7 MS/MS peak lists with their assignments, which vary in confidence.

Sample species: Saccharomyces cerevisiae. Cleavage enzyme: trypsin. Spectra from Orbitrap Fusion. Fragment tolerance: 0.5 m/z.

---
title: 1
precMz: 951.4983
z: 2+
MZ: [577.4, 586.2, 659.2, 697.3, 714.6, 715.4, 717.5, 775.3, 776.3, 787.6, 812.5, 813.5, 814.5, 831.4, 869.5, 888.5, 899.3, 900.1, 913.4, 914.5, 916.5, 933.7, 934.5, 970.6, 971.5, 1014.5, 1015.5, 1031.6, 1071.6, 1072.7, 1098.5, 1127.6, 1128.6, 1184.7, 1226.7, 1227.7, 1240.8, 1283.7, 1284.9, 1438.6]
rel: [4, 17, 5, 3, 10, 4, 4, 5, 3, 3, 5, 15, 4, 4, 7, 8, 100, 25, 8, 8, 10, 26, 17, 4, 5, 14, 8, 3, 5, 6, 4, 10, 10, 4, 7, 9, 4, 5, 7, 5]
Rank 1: [Carbamidomethyl]-AGEFDVVLTTFEYIIK
Confidence: 0.15
Runners-up: AGE[Carbamidomethyl]FDVVLTTFEYIIK (prob. 0.10); AGEFD[Carbamidomethyl]VVLTTFEYIIK (prob. 0.10)
The fragments leave the site open.
Neutral mass: 1900.982 Da
Identified fragments under the best match: b5 = 577.4 | b7 = 775.3 | y6 = 812.5 | b8 = 888.5 | y7 = 913.4 | b9-H2O = 971.5 | y8 = 1014.5 | y8+i = 1015.5 | y9 = 1127.6 | y10 = 1226.7

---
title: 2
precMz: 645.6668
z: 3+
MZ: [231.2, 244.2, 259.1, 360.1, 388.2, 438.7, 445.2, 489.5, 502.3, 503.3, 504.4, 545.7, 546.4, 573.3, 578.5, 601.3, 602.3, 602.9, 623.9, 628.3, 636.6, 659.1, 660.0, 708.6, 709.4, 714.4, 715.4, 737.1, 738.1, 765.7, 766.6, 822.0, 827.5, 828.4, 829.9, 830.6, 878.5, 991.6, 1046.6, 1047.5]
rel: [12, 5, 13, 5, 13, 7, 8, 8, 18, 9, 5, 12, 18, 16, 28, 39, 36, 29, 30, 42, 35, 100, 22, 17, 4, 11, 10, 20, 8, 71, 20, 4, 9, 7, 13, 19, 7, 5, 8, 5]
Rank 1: EFEGGVIIITH[Carbamidomethyl]SAEFTK
Confidence: 0.45
Runners-up: EFEGGVIIITHSAE[Carbamidomethyl]FTK (prob. 0.25)
The fragments leave the site open.
Neutral mass: 1933.979 Da
Identified fragments under the best match: y2-NH3 = 231.2 | b2-H2O = 259.1 | b3-H2O = 388.2 | y7(2+) = 438.7 | b4-H2O = 445.2 | y8(2+) = 489.5 | b5-H2O = 502.3 | y9(2+) = 545.7 | b6-H2O = 601.3 | y11(2+) = 659.1 | y12(2+) = 708.6 | b7-H2O = 714.4 | y13(2+) = 737.1 | y14(2+) = 765.7 | b8-H2O = 827.5 | y15(2+) = 829.9

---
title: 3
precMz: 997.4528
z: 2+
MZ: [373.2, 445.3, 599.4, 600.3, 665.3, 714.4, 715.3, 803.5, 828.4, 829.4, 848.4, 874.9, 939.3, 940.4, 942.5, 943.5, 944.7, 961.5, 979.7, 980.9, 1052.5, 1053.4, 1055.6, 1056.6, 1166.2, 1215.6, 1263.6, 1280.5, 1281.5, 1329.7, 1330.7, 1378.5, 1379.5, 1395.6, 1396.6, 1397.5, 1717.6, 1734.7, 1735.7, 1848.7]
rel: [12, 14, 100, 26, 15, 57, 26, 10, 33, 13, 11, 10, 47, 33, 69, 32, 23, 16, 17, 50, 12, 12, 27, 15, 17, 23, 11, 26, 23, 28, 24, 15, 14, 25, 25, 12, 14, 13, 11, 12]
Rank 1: [Formyl]-SIC[Carbamidomethyl]FENC[Carbamidomethyl]LNNDPEILK
Confidence: 0.65
Runners-up: S[Formyl]IC[Carbamidomethyl]FENC[Carbamidomethyl]LNNDPEILK (prob. 0.20)
The fragments leave the site open.
Neutral mass: 1992.891 Da
Identified fragments under the best match: y3 = 373.2 | y5 = 599.4 | y5+i = 600.3 | b5 or y11(2+) = 665.3 | y6 = 714.4 | y6+i = 715.3 | y13(2+) = 803.5 | y7 = 828.4 | y7+i = 829.4 | b7 = 939.3 | b7+i = 940.4 | y8 = 942.5 | y8+i = 943.5 | b8 = 1052.5 | y9 = 1055.6 | y9+i = 1056.6 | y10 = 1215.6 | b10 = 1280.5 | b10+i = 1281.5 | y11 = 1329.7 | y11+i = 1330.7 | b11-NH3 = 1378.5 | b11-NH3+i = 1379.5 | b11 = 1395.6 | b11+i = 1396.6 | b14-NH3 = 1717.6 | b14 = 1734.7 | b14+i = 1735.7

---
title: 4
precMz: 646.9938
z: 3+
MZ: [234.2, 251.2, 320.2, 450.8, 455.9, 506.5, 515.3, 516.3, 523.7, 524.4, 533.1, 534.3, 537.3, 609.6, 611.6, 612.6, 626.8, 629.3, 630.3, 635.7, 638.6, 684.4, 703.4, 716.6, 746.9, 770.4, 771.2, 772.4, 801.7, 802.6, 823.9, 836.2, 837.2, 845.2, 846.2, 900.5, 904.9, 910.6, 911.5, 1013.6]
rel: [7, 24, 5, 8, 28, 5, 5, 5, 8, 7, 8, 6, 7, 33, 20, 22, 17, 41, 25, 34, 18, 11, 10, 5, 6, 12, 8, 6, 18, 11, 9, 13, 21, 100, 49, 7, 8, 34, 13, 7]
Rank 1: IHSIEVQSLPEFFTNR with a sodium ion in place of a proton (+21.982 Da); the site is not settled
Confidence: 0.40
Neutral mass: 1937.960 Da
Identified fragments: b2 = 251.2 | b3-H2O = 320.2 | y7(2+) = 455.9 | b9-H2O(2+) = 506.5 | b9(2+) = 515.3 | y4 = 537.3 | y15(3+) = 609.6 | y5 = 684.4 | y13(2+) = 801.7 | y14(2+) = 845.2 | y7 = 910.6 | y7+i = 911.5

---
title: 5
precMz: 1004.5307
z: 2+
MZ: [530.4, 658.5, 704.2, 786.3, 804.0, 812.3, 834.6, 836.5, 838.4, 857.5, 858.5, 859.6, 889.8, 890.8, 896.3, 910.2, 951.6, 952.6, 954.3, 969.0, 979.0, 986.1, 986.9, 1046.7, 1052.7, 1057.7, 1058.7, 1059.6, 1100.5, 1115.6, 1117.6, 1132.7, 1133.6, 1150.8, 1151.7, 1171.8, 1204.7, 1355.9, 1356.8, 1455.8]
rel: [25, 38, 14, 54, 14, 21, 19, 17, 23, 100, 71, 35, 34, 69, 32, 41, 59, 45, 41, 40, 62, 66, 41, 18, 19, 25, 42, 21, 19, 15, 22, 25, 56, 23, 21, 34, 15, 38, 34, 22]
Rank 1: NNPQVVN[Deamidated]AITVAQQQVQR
Confidence: 0.55
Runners-up: N[Deamidated]NPQVVNAITVAQQQVQR (prob. 0.15); NN[Deamidated]PQVVNAITVAQQQVQR (prob. 0.10); NNPQ[Deamidated]VVNAITVAQQQVQR (prob. 0.10)
The fragments leave the site open.
Neutral mass: 2007.047 Da
Identified fragments under the best match: y4 = 530.4 | y5 = 658.5 | b8 = 838.4 | y7 = 857.5 | y16(2+) = 890.8 | b9 = 951.6 | b9+i = 952.6 | b10 = 1052.7 | y9 = 1057.7 | b11 = 1151.7 | b12-H2O = 1204.7 | y12 = 1356.8 | y13 = 1455.8

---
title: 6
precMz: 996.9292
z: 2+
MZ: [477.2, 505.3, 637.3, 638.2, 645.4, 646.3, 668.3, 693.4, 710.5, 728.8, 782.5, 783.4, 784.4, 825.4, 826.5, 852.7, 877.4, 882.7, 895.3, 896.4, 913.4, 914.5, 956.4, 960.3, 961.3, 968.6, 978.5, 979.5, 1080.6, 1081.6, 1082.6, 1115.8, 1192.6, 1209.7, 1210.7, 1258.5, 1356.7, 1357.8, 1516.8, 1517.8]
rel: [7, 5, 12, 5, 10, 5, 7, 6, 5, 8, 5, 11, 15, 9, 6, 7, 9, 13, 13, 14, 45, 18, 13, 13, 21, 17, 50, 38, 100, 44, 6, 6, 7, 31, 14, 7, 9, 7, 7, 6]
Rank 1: [Carbamidomethyl]-STC[Carbamidomethyl]AC[Carbamidomethyl]FEPSLDYC[Carbamidomethyl]VVK
Confidence: 0.70
Neutral mass: 1991.844 Da
Identified fragments: b4 = 477.2 | y4 = 505.3 | b5 = 637.3 | b5+i = 638.2 | y5 = 668.3 | y6 = 783.4 | b6 = 784.4 | b7-H2O = 895.3 | y7 or b7-NH3 = 896.4 | b7 = 913.4 | b7+i = 914.5 | y9 = 1080.6 | y9+i = 1081.6 | y10 = 1209.7 | y10+i = 1210.7 | y11 = 1356.7 | y11+i = 1357.8 | y12 = 1516.8 | y12+i = 1517.8

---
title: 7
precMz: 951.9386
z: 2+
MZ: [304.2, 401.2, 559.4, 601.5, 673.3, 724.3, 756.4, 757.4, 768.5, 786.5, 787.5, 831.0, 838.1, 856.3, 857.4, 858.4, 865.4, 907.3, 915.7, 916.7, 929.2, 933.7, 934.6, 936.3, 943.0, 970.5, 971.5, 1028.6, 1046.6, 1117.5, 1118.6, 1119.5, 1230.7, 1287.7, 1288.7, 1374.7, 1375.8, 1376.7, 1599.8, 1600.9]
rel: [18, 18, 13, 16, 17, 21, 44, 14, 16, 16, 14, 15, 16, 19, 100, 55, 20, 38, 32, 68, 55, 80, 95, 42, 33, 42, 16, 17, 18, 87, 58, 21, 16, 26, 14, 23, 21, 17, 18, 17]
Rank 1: IN[Deamidated]GDQSGIFITSYSDER
Confidence: 0.90
Molecular formula: C81H123N21O32; Neutral mass: 1901.863 Da
Identified fragments: y2 = 304.2 | b4 = 401.2 | y9(2+) = 559.4 | b7 = 673.3 | y6 = 756.4 | y6+i = 757.4 | b8-H2O = 768.5 | b8 = 786.5 | y15(2+) = 838.1 | y7 = 857.4 | y7+i = 858.4 | precursor-H2O(2+) = 943.0 | y8 = 970.5 | y8+i = 971.5 | b10-H2O = 1028.6 | b10 = 1046.6 | y9 = 1117.5 | y9+i = 1118.6 | y10 = 1230.7 | y11 = 1287.7 | y11+i = 1288.7 | y12 = 1374.7 | y12+i = 1375.8 | b15 = 1599.8 | b15+i = 1600.9